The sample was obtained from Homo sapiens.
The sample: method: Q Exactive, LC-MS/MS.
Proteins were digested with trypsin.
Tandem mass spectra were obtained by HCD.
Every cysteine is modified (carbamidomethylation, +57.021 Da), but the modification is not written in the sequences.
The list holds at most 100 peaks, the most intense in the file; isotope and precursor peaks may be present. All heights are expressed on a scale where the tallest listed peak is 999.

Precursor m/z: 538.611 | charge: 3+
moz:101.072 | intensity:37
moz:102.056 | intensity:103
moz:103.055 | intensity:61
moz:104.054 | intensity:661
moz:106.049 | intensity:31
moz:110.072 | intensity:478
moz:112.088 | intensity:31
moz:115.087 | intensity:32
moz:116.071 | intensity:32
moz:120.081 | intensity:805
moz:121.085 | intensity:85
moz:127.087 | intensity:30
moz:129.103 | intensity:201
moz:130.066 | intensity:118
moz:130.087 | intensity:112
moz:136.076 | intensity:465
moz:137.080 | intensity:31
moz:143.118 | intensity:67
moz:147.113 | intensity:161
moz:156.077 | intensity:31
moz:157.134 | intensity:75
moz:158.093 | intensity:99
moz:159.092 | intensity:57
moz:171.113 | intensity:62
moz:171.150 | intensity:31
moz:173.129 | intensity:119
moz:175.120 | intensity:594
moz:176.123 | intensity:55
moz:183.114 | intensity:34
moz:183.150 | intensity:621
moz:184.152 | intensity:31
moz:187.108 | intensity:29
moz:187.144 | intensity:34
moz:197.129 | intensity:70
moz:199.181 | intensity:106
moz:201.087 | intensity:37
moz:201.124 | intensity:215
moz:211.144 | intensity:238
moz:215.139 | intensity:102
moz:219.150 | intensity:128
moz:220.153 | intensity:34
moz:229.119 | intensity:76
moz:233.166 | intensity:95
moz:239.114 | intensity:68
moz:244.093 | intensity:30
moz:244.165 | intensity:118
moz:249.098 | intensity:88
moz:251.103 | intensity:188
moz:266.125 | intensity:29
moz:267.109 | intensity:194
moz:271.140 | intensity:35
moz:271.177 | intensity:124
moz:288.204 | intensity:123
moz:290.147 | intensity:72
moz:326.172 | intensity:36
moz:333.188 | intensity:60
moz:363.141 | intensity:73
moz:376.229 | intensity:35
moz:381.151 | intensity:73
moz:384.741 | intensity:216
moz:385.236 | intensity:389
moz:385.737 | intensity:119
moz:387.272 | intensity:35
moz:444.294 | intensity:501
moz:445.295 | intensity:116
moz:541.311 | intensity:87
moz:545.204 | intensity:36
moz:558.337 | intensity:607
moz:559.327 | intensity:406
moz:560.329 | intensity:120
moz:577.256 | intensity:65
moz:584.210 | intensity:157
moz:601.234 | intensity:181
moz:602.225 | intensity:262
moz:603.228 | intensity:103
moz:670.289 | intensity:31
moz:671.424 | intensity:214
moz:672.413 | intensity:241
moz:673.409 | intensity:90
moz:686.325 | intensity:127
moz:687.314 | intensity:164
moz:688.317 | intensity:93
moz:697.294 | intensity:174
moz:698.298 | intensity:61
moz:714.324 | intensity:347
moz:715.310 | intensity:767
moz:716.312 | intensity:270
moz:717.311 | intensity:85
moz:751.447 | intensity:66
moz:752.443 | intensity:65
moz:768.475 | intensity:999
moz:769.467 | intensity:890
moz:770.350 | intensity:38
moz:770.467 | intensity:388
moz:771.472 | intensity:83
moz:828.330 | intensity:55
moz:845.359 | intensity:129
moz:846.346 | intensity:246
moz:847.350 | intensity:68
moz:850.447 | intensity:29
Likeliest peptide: HEN[Deamidated]YGLMPLNGVLR (confidence 0.99)
PTMs: deamidation on N3
Calculated monoisotopic mass: 1612.8032 Da
Explained intensity: 57%
Species: Homo sapiens
Annotation: {"102.056": "immonium E", "104.054": "immonium M", "110.072": "immonium H", "112.088": "immonium R-NH3", "136.076": "immonium Y", "137.080": "immonium Y isotope", "143.118": "int GL-CO", "158.093": "y1-NH3", "171.113": "int GL", "175.120": "y1", "176.123": "y1 isotope", "183.150": "int PL-CO", "184.152": "int PL-CO isotope", "211.144": "int PL", "239.114": "a2", "249.098": "b2-H2O", "267.109": "b2", "271.140": "int NGV", "271.177": "y2-NH3", "288.204": "y2", "376.229": "y7-NH3++", "384.741": "y7++", "387.272": "y3", "444.294": "y4", "445.295": "y4 isotope", "541.311": "y5-NH3", "545.204": "b4", "558.337": "y5", "577.256": "b10-NH3++", "584.210": "b5-H2O", "602.225": "b5", "603.228": "b5 isotope", "671.424": "y6", "687.314": "a6", "688.317": "a6 isotope", "697.294": "b6-H2O", "698.298": "b6-H2O isotope", "715.310": "b6", "716.312": "b6 isotope", "717.311": "b6 2nd isotope", "751.447": "y7-NH3", "768.475": "y7", "828.330": "b7-H2O", "846.346": "b7", "847.350": "b7 isotope"}